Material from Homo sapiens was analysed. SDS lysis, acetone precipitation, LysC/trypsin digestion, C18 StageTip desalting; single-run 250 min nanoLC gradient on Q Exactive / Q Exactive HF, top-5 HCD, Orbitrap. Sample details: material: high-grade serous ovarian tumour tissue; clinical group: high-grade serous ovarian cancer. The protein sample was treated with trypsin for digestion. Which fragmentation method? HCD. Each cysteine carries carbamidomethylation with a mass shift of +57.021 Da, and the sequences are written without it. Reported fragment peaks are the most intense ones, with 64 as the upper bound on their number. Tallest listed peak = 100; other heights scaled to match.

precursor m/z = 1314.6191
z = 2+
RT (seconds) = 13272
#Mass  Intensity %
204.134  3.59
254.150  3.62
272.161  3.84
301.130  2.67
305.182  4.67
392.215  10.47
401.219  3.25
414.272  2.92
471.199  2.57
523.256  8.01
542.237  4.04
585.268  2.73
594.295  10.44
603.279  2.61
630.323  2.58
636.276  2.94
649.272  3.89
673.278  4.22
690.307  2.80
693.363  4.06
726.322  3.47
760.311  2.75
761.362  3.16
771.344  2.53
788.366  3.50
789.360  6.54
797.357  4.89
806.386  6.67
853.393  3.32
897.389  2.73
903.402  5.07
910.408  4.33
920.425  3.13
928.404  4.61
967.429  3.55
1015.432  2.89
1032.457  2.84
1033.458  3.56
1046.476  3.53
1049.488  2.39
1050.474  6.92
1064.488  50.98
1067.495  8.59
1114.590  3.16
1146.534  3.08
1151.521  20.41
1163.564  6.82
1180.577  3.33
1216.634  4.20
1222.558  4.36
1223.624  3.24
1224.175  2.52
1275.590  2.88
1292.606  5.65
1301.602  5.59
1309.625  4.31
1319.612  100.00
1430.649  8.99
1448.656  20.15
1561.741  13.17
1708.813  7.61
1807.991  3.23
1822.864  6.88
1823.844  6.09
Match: AVTFSNWNFLEPASPGGCVAMSTGK
ID confidence: firm
Alternative assignments: none in contention
Modifications: only the fixed ones | Elemental formula: C116H174N30O36S2 | Explained intensity: 81% | Protein's organism: Homo sapiens | Order not fixed by the main ion series: A1-T3, F4-W7, G24-K25
Annotated peaks: {"204.134": "y2 +GK", "305.182": "y3 +T", "392.215": "y4 +S", "523.256": "y5 +M", "594.295": "y6 +A", "693.363": "y7 +V", "853.393": "y8 +C", "910.408": "y9 +G", "967.429": "y10 +G", "1064.488": "y11 +P", "1151.521": "y12 +S", "1222.558": "y13 +A", "1319.612": "y14 +P", "1448.656": "y15 +E", "1561.741": "y16 +L", "1708.813": "y17 +F", "1822.864": "y18 +N", "272.161": "b3 +AVT", "806.386": "b7", "920.425": "b8 +N", "1067.495": "b9 +F", "1180.577": "b10 +L", "1309.625": "b11 +E", "1046.476": "y11-H2O", "1301.602": "y14-H2O", "1430.649": "y15-H2O", "254.150": "b3-H2O", "401.219": "b4-H2O", "603.279": "b6-NH3", "789.360": "b7-NH3", "903.402": "b8-NH3", "1049.488": "b9-H2O", "1050.474": "b9-NH3", "1163.564": "b10-NH3", "1292.606": "b11-NH3", "301.130": "internal-NW", "542.237": "internal-PGGCVA"}